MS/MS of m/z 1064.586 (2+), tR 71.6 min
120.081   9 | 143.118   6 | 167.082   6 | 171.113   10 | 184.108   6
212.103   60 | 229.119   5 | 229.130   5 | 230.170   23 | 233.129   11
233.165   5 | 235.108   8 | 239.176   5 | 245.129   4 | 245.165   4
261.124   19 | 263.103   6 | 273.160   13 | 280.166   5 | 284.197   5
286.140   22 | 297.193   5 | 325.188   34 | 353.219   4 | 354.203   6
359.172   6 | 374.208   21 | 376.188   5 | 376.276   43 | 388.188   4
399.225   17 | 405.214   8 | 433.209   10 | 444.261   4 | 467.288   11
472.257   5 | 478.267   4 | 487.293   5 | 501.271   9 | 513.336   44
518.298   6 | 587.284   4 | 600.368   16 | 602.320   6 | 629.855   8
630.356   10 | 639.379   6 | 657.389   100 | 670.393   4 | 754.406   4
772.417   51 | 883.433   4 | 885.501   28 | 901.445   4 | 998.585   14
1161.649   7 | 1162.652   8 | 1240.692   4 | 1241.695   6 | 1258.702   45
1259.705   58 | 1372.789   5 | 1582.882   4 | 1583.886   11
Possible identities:
#1 LGLDFPNLPYLIDGSHK[TMT6plex] [0.99]
Matched intensity: 85%; Bonds covered: 13 of 16; Precursor neutral mass: 2127.157 Da; Residues the ladder does not order: L1-G2, P6-L8
Peak assignments:
y4: 657.389
internal PN: 212.103
y9 13C: 1259.705
y5: 772.417
y9: 1258.702
y2: 513.336
y1: 376.276
internal PNL: 325.188
y6: 885.501
intact tag: 230.170
internal GLD: 286.140
internal LPY: 374.208
internal PY: 261.124
b4: 399.225
y3: 600.368
y7: 998.585
internal PY-CO: 233.129
y9^2 13C: 630.356
b2: 171.113
internal GLDF: 433.209
imm(F): 120.081
y9^2: 629.855
y8 13C: 1162.652
internal DF-CO: 235.108
y8: 1161.649
internal PN-CO: 184.108
internal FPN: 359.172
internal PYLID: 602.320
a2: 143.118
y9-H2O 13C: 1241.695
internal DF: 263.103
y4-H2O: 639.379
internal LPYL: 487.293
b3: 284.197
internal LD: 229.119
internal FPNL: 472.257
internal LDF: 376.188
y9-H2O: 1240.692
y12: 1582.882
y5-H2O: 754.406
internal FP: 245.129

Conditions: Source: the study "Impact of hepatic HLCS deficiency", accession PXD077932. Material from Mus musculus was analysed. Sample conditions: run type: fraction series; material: liver; genotype: Hlcs floxed; time: 24 h fasted; tmt mix: eGFP-injected control and iCre-injected Hlcs liver knockout; fraction: 8. Digestion of the proteins employed trypsin. For these measurements the instrument was Orbitrap Fusion Lumos and fragmentation was done by HCD.